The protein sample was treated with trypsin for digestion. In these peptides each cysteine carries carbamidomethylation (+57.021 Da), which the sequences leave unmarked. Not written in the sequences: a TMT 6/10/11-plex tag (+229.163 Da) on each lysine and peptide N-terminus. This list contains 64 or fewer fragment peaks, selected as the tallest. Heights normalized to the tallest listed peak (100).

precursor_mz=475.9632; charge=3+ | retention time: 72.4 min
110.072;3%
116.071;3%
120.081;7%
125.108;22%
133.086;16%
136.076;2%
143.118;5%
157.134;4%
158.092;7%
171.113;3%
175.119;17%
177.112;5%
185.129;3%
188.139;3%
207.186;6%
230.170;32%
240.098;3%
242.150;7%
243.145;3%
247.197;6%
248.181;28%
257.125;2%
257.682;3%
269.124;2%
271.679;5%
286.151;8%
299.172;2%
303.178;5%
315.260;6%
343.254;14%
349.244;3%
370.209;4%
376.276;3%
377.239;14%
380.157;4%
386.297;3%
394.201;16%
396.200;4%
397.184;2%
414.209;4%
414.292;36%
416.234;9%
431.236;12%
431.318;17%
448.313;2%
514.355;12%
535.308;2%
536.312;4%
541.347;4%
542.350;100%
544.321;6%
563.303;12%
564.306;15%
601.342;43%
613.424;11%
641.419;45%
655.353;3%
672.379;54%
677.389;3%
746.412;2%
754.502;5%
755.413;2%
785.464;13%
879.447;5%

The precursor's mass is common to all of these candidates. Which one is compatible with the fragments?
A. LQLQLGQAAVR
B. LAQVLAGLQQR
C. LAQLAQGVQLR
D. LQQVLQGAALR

B; LAQVLAGLQQR.

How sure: 0.99
Ion assignments:
b(3)	542.350
y(6)	672.379
b(4)	641.419
y(5)	601.342
b(2)	414.292
cleaved tag	230.170
y(1)	175.119
b(1)	343.254
y(7)	785.464
a(3)	514.355
y(3)	431.236
a(4)	613.424
y(2)-NH3	286.151
y(1)-NH3	158.092
int(LQ)	242.150
y(4)	544.321
a(1)	315.260
int(GL-CO)	143.118
y(2)	303.178
b(5)	754.502
y(3)-NH3	414.209
int(LA-CO)	157.134
int(LQQ)	370.209
int(GL)	171.113
y(6)-NH3	655.353
a(2)	386.297
int(LA)	185.129
int(AQV)	299.172
int(QQ)	257.125